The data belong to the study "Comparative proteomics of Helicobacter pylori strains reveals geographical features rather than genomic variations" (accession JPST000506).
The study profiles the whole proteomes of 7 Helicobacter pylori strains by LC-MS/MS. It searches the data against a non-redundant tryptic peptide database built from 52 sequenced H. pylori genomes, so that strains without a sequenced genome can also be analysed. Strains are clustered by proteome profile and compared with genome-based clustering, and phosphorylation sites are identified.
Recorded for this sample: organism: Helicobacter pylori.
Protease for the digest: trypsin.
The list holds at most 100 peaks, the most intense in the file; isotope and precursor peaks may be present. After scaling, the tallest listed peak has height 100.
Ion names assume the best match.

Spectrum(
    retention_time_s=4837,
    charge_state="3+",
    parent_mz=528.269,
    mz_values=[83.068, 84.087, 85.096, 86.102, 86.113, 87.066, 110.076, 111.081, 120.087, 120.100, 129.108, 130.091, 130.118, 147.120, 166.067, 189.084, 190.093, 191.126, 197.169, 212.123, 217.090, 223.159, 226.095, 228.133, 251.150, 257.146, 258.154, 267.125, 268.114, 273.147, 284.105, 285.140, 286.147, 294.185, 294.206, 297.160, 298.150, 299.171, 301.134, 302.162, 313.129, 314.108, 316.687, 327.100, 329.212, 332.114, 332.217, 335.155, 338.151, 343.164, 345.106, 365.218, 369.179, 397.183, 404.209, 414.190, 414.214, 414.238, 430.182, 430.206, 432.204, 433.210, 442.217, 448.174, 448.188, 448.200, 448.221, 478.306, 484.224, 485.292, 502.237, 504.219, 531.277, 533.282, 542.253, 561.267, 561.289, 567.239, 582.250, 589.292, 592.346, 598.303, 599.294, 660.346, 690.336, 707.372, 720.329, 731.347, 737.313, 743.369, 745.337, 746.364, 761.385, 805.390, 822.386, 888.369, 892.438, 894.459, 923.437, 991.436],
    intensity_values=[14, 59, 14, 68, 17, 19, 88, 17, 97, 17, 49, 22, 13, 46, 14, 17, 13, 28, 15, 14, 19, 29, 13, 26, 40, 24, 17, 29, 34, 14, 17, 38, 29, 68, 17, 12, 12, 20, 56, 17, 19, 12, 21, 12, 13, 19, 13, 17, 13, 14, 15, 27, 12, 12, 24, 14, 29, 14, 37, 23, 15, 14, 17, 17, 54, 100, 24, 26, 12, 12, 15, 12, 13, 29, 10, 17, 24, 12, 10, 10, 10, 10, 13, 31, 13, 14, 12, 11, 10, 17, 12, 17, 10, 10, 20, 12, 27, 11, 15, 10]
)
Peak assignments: 130.09: y1-17, 294.19: y2, 299.17: int NLA, 332.11: int TDD, 343.16: int DNL, 345.11: int DDN, 365.22: y3, 414.21: int YHL, 430.18: b3-18, 448.20: b3, 478.31: y4, 533.28: a4, 561.29: b4, 592.35: y5, 660.35: b5, 690.34: y6-17, 707.37: y6, 743.37: b6-18, 761.39: b6, 805.39: y7-17, 822.39: y7, 923.44: y8, 991.44: b8
ID: FYHLVTDDNLAFK
Estimated probability: 99%
Also possible: none found
Modifications: none
Chemical formula: C75H107N17O21
Theoretical neutral mass: 1581.7827 Da
Intensity explained: 26%
Cleavages seen: 9 of 12
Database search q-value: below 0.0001
Precursor neutral mass: 1581.785 Da
Stretches of unproven order: F1-H3, F12-K13